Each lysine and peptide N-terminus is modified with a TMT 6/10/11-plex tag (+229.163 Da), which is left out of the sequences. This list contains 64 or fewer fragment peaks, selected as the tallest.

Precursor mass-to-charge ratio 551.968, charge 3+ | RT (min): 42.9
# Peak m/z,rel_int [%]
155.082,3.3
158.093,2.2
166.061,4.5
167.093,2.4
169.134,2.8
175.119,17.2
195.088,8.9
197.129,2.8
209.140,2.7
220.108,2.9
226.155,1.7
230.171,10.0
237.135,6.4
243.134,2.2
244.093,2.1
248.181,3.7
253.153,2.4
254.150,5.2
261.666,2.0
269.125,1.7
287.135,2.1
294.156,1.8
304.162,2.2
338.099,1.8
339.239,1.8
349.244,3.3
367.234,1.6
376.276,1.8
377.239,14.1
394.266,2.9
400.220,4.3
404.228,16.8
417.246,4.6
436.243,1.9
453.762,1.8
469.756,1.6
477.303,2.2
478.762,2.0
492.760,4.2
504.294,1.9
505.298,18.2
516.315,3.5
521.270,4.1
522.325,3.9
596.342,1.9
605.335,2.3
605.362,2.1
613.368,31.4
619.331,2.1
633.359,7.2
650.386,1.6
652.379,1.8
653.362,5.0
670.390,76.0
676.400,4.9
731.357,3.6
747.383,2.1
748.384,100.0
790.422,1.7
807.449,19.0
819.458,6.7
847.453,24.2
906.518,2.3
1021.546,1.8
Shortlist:
1) FQQDVHGPVLER [secure]
Modifications: only the fixed ones | Formula: C71[13C]4H117N20[15N]O21 | Calculated monoisotopic mass: 1652.8837 Da | Share of listed intensity explained: 90% | Cleavages seen: 11 of 11 | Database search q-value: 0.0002 | Measured neutral mass: 1652.882 Da | Residues whose order the peaks leave open: none
What each peak is: 155.082 -> int. GP, 158.093 -> y1-NH3, 167.093 -> int. HG-CO, 169.134 -> int. PV-CO, 175.119 -> y1, 195.088 -> int. HG, 197.129 -> int. PV, 209.140 -> int. VH-CO, 230.171 -> whole tag, 237.135 -> int. VH, 243.134 -> int. LE, 244.093 -> int. QD, 254.150 -> int. GPV, 287.135 -> y2-NH3, 294.156 -> int. VHG, 304.162 -> y2, 349.244 -> a1, 367.234 -> int. GPVL, 377.239 -> b1, 400.220 -> y3-NH3, 404.228 -> y7++, 417.246 -> y3, 453.762 -> y8++, 477.303 -> a2, 492.760 -> b6++, 505.298 -> b2, 516.315 -> y4, 521.270 -> b7++, 596.342 -> y5-NH3, 605.362 -> a3, 613.368 -> y5, 619.331 -> b9++, 633.359 -> b3, 652.379 -> y6-H2O, 653.362 -> y6-NH3, 670.390 -> y6, 731.357 -> b4-NH3, 748.384 -> b4, 790.422 -> y7-NH3, 807.449 -> y7, 819.458 -> a5, 847.453 -> b5, 906.518 -> y8, 1021.546 -> y9

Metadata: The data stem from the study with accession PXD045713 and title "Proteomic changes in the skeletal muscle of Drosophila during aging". This sample is of Drosophila melanogaster origin. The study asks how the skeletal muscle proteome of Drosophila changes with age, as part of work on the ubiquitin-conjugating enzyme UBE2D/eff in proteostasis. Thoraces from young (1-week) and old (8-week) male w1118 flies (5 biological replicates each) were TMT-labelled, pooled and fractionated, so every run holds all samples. Conditions of this sample: run type: fraction series; strain: w1118; material: thorax (skeletal muscle), male; mixed conditions: age 1 week and 8 weeks; fraction: 15. The proteins had been digested by trypsin. The fragmentation method was HCD, and the measurements were made on Orbitrap Fusion.